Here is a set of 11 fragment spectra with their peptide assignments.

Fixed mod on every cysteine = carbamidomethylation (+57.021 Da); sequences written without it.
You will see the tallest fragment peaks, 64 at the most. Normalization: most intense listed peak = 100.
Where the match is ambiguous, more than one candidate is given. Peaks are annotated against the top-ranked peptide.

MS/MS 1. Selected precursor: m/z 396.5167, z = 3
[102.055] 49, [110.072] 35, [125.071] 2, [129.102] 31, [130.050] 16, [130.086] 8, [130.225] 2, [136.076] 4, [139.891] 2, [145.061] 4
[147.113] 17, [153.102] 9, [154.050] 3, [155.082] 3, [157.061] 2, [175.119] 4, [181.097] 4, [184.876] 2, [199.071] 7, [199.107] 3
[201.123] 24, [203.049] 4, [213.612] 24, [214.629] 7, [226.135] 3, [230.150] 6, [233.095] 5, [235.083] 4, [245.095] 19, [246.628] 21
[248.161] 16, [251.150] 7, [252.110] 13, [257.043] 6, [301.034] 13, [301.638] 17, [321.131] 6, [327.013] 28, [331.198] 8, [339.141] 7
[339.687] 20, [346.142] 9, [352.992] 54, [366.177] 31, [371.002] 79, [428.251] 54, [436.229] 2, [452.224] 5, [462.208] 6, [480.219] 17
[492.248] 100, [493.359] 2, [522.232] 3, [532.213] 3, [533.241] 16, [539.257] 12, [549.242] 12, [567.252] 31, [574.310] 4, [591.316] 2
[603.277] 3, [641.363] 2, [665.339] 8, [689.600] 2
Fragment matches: 102.055 = Imm-E, 110.072 = Imm-H, 129.102 = y1-H2O, 130.086 = y1-NH3, 147.113 = y1, 201.123 = a2, 214.629 = y4-CH4SO 2+, 230.150 = y2-H2O, 246.628 = y4 2+, 248.161 = y2, 321.131 = int. HNS-H2O, 331.198 = y3-CH4SO, 339.141 = int. HNS, 346.142 = int. PM[Oxidation]T, 366.177 = b3, 428.251 = y4-CH4SO, 452.224 = a4, 462.208 = b4-H2O, 480.219 = b4, 492.248 = y4, 539.257 = a5, 549.242 = b5-H2O, 567.252 = b5, 603.277 = y5-H2O
Top candidate: DLHNSEPM[Oxidation]TK, confident, 99%
Theoretical neutral mass: 1186.5288 Da

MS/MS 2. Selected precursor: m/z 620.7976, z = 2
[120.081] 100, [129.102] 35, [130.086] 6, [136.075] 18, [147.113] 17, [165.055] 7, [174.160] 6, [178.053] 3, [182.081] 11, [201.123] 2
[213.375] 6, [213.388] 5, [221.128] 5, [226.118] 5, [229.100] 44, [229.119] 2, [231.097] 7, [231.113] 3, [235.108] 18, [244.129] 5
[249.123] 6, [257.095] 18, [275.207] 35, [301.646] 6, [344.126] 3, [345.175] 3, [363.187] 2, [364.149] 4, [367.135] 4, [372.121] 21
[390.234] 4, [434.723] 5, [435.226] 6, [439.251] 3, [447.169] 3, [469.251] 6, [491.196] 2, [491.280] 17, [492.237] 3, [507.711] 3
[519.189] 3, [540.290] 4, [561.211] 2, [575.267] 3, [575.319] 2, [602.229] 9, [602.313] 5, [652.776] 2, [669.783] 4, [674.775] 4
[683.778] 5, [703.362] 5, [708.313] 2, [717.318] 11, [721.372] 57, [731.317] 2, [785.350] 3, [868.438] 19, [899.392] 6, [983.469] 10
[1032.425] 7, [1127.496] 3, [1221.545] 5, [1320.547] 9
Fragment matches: 120.081 = Imm-F, 129.102 = y1-H2O, 130.086 = y1-NH3, 147.113 = y1, 201.123 = a2, 229.119 = b2, 345.175 = y3-H2O, 363.187 = y3, 364.149 = int. FSE, 785.350 = y7, 899.392 = y8, 1127.496 = y10
Top candidate: IDINMSGFSEK, confident, 99%
Theoretical neutral mass: 1239.5805 Da

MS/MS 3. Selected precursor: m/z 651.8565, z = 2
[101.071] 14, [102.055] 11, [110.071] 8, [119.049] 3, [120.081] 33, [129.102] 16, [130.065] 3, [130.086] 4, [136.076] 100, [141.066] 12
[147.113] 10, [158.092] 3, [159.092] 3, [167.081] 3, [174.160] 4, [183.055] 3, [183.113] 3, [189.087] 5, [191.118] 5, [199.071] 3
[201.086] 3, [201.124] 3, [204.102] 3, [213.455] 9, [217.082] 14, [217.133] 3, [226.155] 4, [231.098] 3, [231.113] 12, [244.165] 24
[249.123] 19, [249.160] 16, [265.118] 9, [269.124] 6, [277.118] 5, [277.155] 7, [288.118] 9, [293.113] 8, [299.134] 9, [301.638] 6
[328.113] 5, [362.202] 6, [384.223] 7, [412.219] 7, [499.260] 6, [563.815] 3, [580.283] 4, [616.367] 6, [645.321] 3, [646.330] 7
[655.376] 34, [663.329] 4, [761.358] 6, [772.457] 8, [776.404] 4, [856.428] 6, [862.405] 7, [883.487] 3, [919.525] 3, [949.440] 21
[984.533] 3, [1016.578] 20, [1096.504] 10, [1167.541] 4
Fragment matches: 101.071 = Imm-Q, 102.055 = Imm-E, 120.081 = Imm-F, 129.102 = y1-H2O, 130.086 = y1-NH3, 141.066 = b2-H2O, 147.113 = y1, 201.124 = y2-NH3, 269.124 = b3-H2O, 563.815 = y11-H2O 2+, 616.367 = y6, 772.457 = y8, 919.525 = y9, 1016.578 = y10
Top candidate: GTQPFGVGIEVAK, probable, 90%
Theoretical neutral mass: 1301.6980 Da

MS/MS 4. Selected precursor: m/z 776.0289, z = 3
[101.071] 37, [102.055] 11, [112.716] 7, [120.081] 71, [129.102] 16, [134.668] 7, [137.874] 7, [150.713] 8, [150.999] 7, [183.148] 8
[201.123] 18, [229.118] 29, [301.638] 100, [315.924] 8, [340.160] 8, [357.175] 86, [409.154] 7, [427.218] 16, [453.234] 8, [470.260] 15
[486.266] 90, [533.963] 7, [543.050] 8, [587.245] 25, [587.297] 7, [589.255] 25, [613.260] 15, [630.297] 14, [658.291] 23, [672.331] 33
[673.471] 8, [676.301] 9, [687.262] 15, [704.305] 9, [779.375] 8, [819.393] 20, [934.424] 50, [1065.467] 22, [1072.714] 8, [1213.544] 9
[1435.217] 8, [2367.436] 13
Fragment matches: 101.071 = Imm-Q, 102.055 = Imm-E, 120.081 = Imm-F, 129.102 = y1-H2O, 201.123 = a2, 229.118 = b2, 340.160 = int. PNQ, 357.175 = b3, 427.218 = int. PLTD, 453.234 = b4-NH3, 470.260 = b4, 486.266 = y4, 672.331 = y6, 819.393 = y7, 934.424 = y8, 1065.467 = y9
Top candidate: VEQLPLTDAM[Oxidation]FMDFGEPNQK, probable, 90%
Theoretical neutral mass: 2325.0657 Da

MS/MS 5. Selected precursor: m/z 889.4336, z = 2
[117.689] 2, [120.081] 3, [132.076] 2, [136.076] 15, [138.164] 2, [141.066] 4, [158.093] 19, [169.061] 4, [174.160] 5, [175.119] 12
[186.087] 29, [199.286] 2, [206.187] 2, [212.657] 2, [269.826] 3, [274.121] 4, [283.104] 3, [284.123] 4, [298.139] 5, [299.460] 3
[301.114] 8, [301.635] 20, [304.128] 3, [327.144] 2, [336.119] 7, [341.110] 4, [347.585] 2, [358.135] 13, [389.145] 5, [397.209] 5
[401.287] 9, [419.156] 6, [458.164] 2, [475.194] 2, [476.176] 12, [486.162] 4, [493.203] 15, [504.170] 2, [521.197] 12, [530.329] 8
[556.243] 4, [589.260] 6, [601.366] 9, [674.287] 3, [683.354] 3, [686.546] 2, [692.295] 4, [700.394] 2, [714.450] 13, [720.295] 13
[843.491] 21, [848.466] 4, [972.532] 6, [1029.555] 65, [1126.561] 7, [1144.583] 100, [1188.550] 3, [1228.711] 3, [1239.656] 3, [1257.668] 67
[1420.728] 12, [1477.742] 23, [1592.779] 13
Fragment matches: 136.076 = Imm-Y, 158.093 = a2, 169.061 = b2-NH3, 175.119 = y1, 186.087 = b2, 283.104 = b3-H2O, 301.114 = b3, 336.119 = int. DGY, 341.110 = b4-NH3, 358.135 = b4, 401.287 = y3, 493.203 = a5, 504.170 = b5-NH3, 521.197 = b5, 530.329 = y4, 601.366 = y5, 714.450 = y6, 843.491 = y7, 972.532 = y8, 1029.555 = y9, 1144.583 = y10, 1239.656 = y11-H2O, 1257.668 = y11, 1420.728 = y12, 1477.742 = y13, 1592.779 = y14
Top candidate: NADGYIDGEELAEILR, confident, 99%
Theoretical neutral mass: 1776.8530 Da

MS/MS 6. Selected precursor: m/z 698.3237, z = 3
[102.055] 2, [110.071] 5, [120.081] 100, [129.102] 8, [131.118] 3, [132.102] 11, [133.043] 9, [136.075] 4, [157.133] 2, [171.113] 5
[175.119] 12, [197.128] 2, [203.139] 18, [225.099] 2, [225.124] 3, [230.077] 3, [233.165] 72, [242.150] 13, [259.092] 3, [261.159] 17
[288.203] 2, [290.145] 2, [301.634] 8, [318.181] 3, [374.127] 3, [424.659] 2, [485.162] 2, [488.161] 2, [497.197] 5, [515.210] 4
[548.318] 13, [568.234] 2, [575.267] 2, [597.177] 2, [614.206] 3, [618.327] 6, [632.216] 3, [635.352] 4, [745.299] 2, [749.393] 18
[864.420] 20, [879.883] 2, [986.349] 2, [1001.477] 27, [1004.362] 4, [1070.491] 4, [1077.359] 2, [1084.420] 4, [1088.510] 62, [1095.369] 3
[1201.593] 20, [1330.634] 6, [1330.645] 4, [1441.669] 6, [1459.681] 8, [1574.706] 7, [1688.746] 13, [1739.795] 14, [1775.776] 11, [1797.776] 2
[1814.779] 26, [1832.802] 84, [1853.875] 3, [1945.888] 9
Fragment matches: 102.055 = Imm-E, 110.071 = Imm-H, 120.081 = Imm-F, 136.075 = Imm-Y, 171.113 = int. LG, 175.119 = y1, 225.099 = int. SH, 230.077 = int. ND, 233.165 = a2, 259.092 = int. EE, 261.159 = b2, 288.203 = y2, 318.181 = b3, 374.127 = int. GSND, 488.161 = int. NDEE, 548.318 = y4, 618.327 = y5-NH3, 635.352 = y5, 749.393 = y6, 864.420 = y7, 879.883 = y15-NH3 2+, 1001.477 = y8, 1070.491 = y9-H2O, 1088.510 = y9, 1201.593 = y10, 1330.634 = y11, 1441.669 = y12-H2O, 1459.681 = y12, 1574.706 = y13, 1688.746 = y14, 1775.776 = y15, 1814.779 = y16-H2O, 1832.802 = y16, 1945.888 = y17
Top candidate: FLGSNDEEISHDNSPYIR, confident, 99%
Theoretical neutral mass: 2091.9498 Da

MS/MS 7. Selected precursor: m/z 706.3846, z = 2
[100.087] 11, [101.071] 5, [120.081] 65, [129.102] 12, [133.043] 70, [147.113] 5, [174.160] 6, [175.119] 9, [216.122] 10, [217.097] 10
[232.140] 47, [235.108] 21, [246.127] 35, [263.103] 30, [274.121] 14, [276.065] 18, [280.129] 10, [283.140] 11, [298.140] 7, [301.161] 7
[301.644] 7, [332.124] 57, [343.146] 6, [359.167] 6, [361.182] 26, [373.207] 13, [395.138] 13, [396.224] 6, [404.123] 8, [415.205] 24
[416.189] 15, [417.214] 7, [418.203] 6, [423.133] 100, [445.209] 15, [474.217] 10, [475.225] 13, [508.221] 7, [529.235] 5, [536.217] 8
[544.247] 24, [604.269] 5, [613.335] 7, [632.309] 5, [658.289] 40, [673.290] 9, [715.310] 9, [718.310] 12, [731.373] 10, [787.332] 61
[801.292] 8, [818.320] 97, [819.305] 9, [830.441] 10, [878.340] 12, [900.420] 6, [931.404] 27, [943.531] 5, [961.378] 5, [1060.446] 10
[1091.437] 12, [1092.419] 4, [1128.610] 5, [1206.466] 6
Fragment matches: 101.071 = Imm-Q, 129.102 = y1-H2O, 147.113 = y1, 373.207 = y3, 613.335 = y11 2+, 632.309 = y5, 731.373 = y6, 830.441 = y7, 943.531 = y8, 1128.610 = y10
Top candidate: VSPGQLVVMQPEK, probable, 90%
Theoretical neutral mass: 1410.7541 Da

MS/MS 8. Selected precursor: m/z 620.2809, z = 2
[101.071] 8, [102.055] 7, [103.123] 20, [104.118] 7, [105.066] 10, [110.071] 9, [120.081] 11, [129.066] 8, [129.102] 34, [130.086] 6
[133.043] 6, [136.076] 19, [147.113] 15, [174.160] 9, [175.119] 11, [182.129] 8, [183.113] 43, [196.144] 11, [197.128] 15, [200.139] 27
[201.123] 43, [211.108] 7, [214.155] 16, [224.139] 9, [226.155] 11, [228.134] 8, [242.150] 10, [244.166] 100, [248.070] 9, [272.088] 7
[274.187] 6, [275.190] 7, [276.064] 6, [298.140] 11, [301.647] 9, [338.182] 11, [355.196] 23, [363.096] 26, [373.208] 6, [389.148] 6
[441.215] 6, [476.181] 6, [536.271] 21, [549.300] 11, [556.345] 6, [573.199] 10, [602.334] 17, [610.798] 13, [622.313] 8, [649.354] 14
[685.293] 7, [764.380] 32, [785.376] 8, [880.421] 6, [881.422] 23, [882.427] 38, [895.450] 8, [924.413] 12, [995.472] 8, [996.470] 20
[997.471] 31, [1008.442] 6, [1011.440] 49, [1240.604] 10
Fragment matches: 102.055 = a1, 129.102 = y1-H2O, 130.086 = y1-NH3, 133.043 = Imm-C(cam), 136.076 = Imm-Y, 147.113 = y1, 201.123 = a2, 211.108 = b2-H2O, 226.155 = y2-H2O, 244.166 = y2, 298.140 = b3-H2O, 355.196 = y3-H2O, 363.096 = int. SCD, 373.208 = y3, 389.148 = int. CDI, 476.181 = b4, 536.271 = y4, 573.199 = b5-H2O, 649.354 = y5, 764.380 = y6, 924.413 = y7, 1011.440 = y8
Top candidate: EVSCDIYEPK, confident, 99%
Theoretical neutral mass: 1238.5489 Da

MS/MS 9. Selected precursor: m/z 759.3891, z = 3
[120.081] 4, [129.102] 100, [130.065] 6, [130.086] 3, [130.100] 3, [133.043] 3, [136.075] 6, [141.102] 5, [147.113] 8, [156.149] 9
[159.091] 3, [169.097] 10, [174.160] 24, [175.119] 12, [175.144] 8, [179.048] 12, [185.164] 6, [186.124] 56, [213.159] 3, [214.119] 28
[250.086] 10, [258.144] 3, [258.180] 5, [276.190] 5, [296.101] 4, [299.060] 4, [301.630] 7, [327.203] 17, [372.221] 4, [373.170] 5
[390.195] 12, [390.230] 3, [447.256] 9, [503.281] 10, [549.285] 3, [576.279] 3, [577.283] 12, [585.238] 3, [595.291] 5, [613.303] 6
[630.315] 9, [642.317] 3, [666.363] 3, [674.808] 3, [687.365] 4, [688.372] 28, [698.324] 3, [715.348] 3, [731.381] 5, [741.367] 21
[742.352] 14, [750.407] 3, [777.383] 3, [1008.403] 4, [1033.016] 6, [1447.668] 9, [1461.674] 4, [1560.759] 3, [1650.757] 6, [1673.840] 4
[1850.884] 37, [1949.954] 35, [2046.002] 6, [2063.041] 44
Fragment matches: 129.102 = y1-H2O, 130.086 = y1-NH3, 136.075 = Imm-Y, 147.113 = y1, 186.124 = a2, 214.119 = b2, 258.144 = y2-H2O, 327.203 = b3, 373.170 = y3-NH3, 390.195 = y3, 503.281 = y4, 1650.757 = y13, 1850.884 = y15, 1949.954 = y16, 2046.002 = y17-NH3, 2063.041 = y17
Top candidate: NVLVSLYERDENNNLLNEK, probable, 90%
Theoretical neutral mass: 2275.1444 Da

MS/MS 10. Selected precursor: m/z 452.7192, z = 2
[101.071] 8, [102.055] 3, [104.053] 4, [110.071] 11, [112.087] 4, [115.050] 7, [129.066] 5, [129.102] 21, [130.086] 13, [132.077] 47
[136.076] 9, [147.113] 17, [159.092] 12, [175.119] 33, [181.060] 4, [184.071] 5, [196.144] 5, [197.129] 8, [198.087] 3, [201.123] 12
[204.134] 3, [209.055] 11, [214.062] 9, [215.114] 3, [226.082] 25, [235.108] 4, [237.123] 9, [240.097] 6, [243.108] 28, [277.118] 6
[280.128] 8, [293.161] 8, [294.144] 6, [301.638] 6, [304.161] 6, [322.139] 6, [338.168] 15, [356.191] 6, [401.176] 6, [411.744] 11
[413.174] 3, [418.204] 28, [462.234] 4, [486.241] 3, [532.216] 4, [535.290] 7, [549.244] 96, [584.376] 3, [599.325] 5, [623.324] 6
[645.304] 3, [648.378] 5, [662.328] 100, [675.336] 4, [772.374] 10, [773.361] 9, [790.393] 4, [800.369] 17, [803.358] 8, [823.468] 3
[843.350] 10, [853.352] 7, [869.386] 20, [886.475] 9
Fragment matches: 101.071 = Imm-Q, 102.055 = Imm-E, 104.053 = Imm-M, 112.087 = Imm-R-NH3, 175.119 = y1, 215.114 = a2, 226.082 = b2-NH3, 243.108 = b2, 304.161 = y2, 356.191 = b3, 401.176 = y3-NH3, 418.204 = y3, 532.216 = y4-NH3, 549.244 = y4, 645.304 = y5-NH3, 662.328 = y5, 772.374 = y6-H2O, 773.361 = y6-NH3, 790.393 = y6
Top candidate: NQLMNER, confident, 99%
Theoretical neutral mass: 903.4233 Da

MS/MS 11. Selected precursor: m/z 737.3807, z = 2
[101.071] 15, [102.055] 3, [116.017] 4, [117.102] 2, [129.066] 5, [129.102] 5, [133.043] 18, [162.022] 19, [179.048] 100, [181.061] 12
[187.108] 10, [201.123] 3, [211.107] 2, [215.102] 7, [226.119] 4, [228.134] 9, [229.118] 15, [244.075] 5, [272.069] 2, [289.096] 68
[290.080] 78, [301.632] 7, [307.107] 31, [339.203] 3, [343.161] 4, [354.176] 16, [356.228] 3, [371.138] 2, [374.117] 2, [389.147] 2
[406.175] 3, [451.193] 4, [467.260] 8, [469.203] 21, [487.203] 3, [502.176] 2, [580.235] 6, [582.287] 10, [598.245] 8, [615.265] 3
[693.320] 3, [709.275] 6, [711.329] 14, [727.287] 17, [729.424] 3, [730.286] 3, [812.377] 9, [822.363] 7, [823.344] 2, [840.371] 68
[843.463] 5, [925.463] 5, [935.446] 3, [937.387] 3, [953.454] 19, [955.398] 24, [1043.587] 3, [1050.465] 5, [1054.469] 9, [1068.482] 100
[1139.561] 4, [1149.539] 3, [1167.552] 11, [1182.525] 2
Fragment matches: 129.102 = y1-H2O, 201.123 = a2, 211.107 = b2-H2O, 229.118 = b2, 729.424 = y7, 843.463 = y8, 1043.587 = y10
Top candidate: IDSDSLNGLNNLAK, probable, 90%
Theoretical neutral mass: 1472.7471 Da

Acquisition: Derived from Xenopus laevis. Digestion protease: trypsin. Instrument of acquisition: Q Exactive HF-X. The peak lists were processed by MaxQuant, which moves fragments of known charge to their 1+ m/z.